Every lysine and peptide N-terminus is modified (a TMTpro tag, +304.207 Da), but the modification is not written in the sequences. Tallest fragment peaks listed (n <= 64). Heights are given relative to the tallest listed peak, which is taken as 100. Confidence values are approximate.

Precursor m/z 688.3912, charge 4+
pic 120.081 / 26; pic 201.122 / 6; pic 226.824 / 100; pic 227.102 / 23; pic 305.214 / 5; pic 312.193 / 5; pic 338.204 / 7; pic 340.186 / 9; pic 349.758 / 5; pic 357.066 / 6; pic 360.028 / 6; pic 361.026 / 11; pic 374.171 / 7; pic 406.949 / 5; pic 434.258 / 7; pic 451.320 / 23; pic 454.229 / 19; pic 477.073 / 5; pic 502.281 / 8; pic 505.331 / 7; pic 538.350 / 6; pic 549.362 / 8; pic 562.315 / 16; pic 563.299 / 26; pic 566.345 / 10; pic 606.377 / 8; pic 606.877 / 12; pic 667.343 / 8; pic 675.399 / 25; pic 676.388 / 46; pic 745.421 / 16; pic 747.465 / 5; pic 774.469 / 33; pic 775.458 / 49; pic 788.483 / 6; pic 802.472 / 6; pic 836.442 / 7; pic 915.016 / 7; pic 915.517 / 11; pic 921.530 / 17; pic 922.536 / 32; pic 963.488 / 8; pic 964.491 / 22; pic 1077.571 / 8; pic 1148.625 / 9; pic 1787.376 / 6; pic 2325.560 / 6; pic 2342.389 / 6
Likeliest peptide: EQIVFPEIN[+0.9840]YDKVDK
Certainty: low, 50%
Runners-up: EQ[+0.9840]IVFPEINYDKVDK - very low, 20%
Measured neutral mass: 2749.536 Da
Assignments (first sequence): 451.320 -> y1, 566.345 -> y2, 549.362 -> y4^2, 606.877 -> y5^2, 915.517 -> y10^2, 434.258 -> b1, 562.315 -> b2, 675.399 -> b3, 774.469 -> b4, 921.530 -> b5, 340.186 -> internal PEI, 374.171 -> internal FPE, 120.081 -> immonium F, 305.214 -> intact tag

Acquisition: Enzyme: trypsin. Data acquired on Orbitrap Fusion Lumos.